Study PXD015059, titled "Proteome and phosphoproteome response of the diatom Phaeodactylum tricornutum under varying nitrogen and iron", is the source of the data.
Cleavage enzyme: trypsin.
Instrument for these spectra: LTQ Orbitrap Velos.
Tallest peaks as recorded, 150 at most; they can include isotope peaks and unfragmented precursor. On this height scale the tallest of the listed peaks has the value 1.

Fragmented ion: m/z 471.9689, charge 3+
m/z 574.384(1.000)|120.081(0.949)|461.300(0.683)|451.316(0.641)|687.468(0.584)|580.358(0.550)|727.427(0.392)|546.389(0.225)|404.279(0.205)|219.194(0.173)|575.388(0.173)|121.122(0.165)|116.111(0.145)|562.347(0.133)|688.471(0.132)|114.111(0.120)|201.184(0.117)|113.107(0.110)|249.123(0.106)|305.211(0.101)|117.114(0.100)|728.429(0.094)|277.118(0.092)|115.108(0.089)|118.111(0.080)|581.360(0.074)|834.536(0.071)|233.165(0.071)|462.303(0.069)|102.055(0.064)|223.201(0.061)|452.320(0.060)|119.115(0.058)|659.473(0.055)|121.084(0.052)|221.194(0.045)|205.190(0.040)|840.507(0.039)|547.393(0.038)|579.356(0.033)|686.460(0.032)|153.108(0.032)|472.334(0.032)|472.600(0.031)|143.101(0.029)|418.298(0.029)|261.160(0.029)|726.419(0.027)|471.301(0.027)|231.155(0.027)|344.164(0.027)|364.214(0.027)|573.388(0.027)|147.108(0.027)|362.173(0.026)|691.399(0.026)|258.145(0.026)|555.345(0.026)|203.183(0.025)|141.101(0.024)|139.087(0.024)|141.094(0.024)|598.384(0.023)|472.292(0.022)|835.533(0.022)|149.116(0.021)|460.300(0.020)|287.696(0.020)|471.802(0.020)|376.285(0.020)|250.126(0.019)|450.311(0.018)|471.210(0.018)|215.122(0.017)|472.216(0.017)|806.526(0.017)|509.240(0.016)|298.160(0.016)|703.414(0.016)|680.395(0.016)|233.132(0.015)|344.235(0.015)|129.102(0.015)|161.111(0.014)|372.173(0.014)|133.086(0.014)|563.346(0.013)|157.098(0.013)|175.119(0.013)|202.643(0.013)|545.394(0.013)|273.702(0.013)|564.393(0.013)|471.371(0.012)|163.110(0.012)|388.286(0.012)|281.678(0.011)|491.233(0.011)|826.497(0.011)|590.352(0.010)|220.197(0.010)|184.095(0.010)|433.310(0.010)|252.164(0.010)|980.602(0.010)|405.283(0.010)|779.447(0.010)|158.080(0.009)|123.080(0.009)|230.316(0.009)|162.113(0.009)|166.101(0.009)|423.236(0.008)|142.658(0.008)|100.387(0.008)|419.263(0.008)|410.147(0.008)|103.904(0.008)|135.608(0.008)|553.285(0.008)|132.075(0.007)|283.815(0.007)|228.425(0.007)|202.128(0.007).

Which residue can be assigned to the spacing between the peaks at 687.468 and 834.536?
Here the gap is 147.068, a match for phenylalanine (F) with its residue mass of 147.068.

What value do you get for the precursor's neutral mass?
Using (m/z − 1.00728) × 3, the mass is 1412.885 Da.

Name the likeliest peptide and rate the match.
[+304.2054]-VGLLFEK[+304.2054]
How sure: 99%
Other possibilities: none

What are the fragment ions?
b3 = 574.384, b2 = 461.300, y1 = 451.316, b4 = 687.468, y2 = 580.358, y3 = 727.427, a3 = 546.389, b1 = 404.279, b3 isotope = 575.388, reporter = 121.122, reporter = 116.111, y2-H2O = 562.347, b4 isotope = 688.471, reporter = 114.111, reporter = 113.107, FE-CO internal = 249.123, intact tag = 305.211, reporter = 117.114, y3 isotope = 728.429, FE internal = 277.118, reporter = 115.108, reporter = 118.111, y2 isotope = 581.360, b5 = 834.536, LF-CO internal = 233.165, b2 isotope = 462.303, E immonium = 102.055, y1 isotope = 452.320, reporter = 119.115, a4 = 659.473, y4 = 840.507, a3 isotope = 547.393, LF internal = 261.160, y3++ = 364.214, b5 isotope = 835.533, a1 = 376.285, FE-CO internal isotope = 250.126, y2-H2O isotope = 563.346, y2-H2O++ = 281.678, a2 = 433.310, b1 isotope = 405.283

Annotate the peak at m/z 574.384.
The identity of the m/z 574.384 peak is b3: the first 3 residues (VGL), charge 1+.

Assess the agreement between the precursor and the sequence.
Against the calculated m/z of 471.9690, the error is -0.3 ppm.